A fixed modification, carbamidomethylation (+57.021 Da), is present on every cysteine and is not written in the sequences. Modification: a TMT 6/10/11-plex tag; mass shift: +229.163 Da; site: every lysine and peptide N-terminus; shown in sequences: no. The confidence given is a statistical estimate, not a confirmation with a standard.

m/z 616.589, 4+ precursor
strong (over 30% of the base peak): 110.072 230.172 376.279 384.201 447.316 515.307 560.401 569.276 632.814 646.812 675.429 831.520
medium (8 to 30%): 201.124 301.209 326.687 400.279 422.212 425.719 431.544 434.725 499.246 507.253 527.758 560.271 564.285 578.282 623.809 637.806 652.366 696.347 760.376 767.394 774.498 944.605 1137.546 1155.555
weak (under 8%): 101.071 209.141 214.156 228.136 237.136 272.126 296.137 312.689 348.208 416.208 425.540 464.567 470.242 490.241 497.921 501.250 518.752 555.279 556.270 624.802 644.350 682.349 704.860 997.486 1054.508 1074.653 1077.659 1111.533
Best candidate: AVDHDTEGTHVQIGVDLAK
How sure: 99%
Modifications: only the fixed ones | Formula: C101[13C]8H177N27[15N]2O35 | Calculated mass: 2462.3171 Da | Matched intensity: 82% | Cleavages seen: 18 of 18 | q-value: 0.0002 | Protein: Ribonuclease Y (rny, Q24W62) | Neutral mass: 2462.327 Da | Order not fixed by the main ion series: none
Fragment matches:
  447.316 y2
  110.072 Imm-H
  515.307 b3
  376.279 y1
  675.429 y4
  646.812 b10^2+
  569.276 b9-H2O^2+
  560.401 y3
  384.201 b5^2+
  831.520 y6
  230.172 whole tag
  637.806 b10-H2O^2+
  527.758 b8^2+
  578.282 b9^2+
  1137.546 b9-H2O
  326.687 b4^2+
  431.544 b10^3+
  696.347 b11^2+
  507.253 b12^3+
  760.376 b12^2+
  767.394 b5
  434.725 b6^2+
  1155.555 b9
  499.246 b7^2+
  944.605 y7
  301.209 b1
  400.279 b2
  425.719 b6-H2O^2+
  774.498 y5
  652.366 b4
  490.241 b7-H2O^2+
  997.486 b7
  1054.508 b8
  272.126 int(GVD)
  464.567 b11^3+
  518.752 b8-H2O^2+
  228.136 int(VQ)
  101.071 Imm-Q
  209.141 int(HV-CO)
  296.137 int(GTH)
  237.136 int(HV)

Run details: Taxonomy: Desulfitobacterium hafniense DCB-2. Sample conditions: strain: DCB-2; material: cells; extract: OFF-Gel peptide fraction; fraction: 02. Digested with trypsin. The fragmentation method was HCD, and the measurements were made on Orbitrap Fusion Lumos.